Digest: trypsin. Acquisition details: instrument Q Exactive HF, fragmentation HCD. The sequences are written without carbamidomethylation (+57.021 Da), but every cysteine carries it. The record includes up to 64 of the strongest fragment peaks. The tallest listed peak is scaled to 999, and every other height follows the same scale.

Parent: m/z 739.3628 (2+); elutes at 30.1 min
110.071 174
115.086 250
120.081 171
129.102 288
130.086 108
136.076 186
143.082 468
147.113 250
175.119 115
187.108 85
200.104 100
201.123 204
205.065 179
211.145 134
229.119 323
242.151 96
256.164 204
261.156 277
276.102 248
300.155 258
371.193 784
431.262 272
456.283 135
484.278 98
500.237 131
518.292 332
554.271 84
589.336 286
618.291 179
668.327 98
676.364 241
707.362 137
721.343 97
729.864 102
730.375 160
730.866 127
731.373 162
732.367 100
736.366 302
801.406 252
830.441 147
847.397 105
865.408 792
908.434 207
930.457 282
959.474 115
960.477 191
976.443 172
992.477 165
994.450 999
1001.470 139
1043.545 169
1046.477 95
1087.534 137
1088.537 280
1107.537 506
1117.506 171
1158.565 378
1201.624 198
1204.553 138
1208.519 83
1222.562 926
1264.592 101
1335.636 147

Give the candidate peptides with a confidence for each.
AAIDLEEM[+15.9949]ASGLNK
Reliability: 99%
Could also be: none close

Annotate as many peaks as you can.
115.09: a2
129.10: y1-H2O
130.09: y1-NH3
143.08: b2
147.11: y1
201.12: int(ID-CO)
229.12: int(ID)
256.16: b3
261.16: y2
300.16: int(AID)
371.19: b4
431.26: y4
456.28: a5
484.28: b5
518.29: y5
554.27: y10 2+
589.34: y6
668.33: y12 2+
707.36: precursor-CH4SO 2+
736.37: y7
801.41: y8-CH4SO
847.40: y8-H2O
865.41: y8
930.46: y9-CH4SO
976.44: y9-H2O
994.45: y9
1107.54: y10
1158.57: y11-CH4SO
1204.55: y11-H2O
1222.56: y11
1335.64: y12

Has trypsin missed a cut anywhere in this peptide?
Zero missed sites.

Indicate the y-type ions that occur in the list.
y1, y2, y4, y5, y6, y7, y8, y9, y10, y11 and y12.